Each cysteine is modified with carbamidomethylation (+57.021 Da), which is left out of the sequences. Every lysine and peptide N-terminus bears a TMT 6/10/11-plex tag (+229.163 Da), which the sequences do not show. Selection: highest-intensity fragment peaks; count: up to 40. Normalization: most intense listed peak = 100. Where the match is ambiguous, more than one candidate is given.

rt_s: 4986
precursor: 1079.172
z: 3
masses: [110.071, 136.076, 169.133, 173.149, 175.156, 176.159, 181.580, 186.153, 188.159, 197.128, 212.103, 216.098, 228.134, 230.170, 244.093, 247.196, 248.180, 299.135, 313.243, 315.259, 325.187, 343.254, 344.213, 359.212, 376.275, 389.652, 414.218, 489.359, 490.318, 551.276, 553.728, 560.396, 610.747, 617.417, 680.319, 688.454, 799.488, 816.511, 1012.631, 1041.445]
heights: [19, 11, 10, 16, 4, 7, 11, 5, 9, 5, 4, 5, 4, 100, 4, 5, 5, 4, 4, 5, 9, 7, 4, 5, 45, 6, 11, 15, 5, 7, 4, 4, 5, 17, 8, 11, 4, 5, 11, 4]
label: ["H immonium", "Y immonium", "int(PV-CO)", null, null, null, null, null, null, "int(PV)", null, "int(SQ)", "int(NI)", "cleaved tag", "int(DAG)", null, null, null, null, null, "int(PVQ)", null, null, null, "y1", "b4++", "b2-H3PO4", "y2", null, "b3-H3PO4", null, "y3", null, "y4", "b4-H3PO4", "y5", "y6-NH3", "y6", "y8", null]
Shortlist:
#1 S[Phospho]DHEM[Oxidation]YDNIDAGASQTYPVQAGAIK, good, 90%
Matched intensity: 73%; Bonds covered: 8 of 24; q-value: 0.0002; Protein: Eukaryotic translation initiation factor 5A (PF3D7_1204300, Q8I603); Location: 2-26; Protein's organism: Plasmodium falciparum

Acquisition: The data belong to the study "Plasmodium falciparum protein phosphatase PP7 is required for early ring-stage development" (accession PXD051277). The sample was sourced from Plasmodium falciparum 3D7. Experimental condition: strain: 3D7 DiCre PP7-HA:loxP; material: schizonts (saponin-lysed parasite pellet); medium: RPMI 1640 with Albumax II in human erythrocytes; extract: SMOAC phosphopeptide enrichment, basic reversed-phase fractionation; tmt channels: vehicle (DMSO) vs rapamycin-induced PP7 disruption, 5 each; fraction: fraction 4. The digest was prepared with trypsin. Instrument: Orbitrap Eclipse (fragmentation by HCD).